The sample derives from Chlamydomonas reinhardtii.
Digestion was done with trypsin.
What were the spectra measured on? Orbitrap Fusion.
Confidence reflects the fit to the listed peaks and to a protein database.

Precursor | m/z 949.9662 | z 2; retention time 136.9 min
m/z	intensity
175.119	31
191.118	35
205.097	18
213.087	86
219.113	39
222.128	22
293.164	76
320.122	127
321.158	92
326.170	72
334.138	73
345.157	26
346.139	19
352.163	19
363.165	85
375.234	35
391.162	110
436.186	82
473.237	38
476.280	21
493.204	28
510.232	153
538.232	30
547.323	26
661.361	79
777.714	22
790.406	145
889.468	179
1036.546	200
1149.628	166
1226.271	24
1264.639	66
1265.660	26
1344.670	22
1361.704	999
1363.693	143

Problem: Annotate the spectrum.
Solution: 175.119 y1; 191.118 a2; 205.097 internal-GF; 213.087 internal-PD; 219.113 b2; 320.122 internal-DGF; 326.170 internal-PDL; 334.138 b3; 363.165 a4; 375.234 y3; 391.162 b4; 473.237 internal-FPDL; 476.280 y4; 510.232 a5; 538.232 b5; 547.323 y5; 661.361 y6; 790.406 y7; 889.468 y8; 1036.546 y9; 1149.628 y10; 1264.639 y11; 1344.670 y12-NH3; 1361.704 y12

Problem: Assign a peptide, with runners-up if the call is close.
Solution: FADGFPDLFVENATSIR
Estimated probability: 0.99

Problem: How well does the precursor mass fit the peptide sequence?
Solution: The calculated m/z comes out at 949.9678, for an error of -1.7 ppm.

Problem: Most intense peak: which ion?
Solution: Identity of m/z 1361.704: y12 - the last 12 residues (PDLFVENATSIR), charge 1+.